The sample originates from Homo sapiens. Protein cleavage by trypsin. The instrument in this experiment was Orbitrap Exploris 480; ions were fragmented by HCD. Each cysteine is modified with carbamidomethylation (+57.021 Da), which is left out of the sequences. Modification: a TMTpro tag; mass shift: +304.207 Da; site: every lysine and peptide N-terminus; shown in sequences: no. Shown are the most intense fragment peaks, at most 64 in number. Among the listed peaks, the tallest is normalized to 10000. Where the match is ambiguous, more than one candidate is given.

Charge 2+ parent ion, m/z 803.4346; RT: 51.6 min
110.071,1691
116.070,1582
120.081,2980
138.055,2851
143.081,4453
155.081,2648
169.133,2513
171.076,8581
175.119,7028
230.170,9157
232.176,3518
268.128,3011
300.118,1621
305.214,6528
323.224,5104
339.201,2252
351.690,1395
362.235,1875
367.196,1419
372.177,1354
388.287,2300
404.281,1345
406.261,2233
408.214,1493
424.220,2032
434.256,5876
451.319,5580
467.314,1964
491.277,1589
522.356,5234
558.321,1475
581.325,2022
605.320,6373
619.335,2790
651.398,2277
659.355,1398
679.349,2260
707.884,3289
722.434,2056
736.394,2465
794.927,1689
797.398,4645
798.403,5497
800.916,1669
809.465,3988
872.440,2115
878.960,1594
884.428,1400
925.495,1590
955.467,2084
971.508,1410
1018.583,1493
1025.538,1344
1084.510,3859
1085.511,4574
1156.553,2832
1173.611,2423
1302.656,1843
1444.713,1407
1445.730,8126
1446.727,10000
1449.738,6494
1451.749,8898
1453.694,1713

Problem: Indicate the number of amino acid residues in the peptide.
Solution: Length: 9 residues.

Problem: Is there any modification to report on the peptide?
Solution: No, there is none to report.

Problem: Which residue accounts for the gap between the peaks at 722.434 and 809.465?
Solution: The step is 87.031; serine (S) has residue mass 87.032 and matches it.

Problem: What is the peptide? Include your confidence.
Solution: EFTDSAEAK - 99%

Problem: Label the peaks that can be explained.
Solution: 305.214: whole tag | 434.256: b1 | 451.319: y1 | 522.356: y2 | 797.398: b4 | 1085.511: b7 M+1 | 809.465: y5 | 1084.510: b7 | 120.081: immonium F | 651.398: y3 | 406.261: a1 | 955.467: b6 | 722.434: y4 | 581.325: b2 | 794.927: precursor-NH3++ | 884.428: b5 | 1025.538: y7

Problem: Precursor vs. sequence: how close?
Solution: The deviation from the calculated m/z of 803.4344 is +0.2 ppm.

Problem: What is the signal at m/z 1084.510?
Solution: The ion at m/z 1084.510 is b7, corresponding to the first 7 residues (EFTDSAE), charge 1+.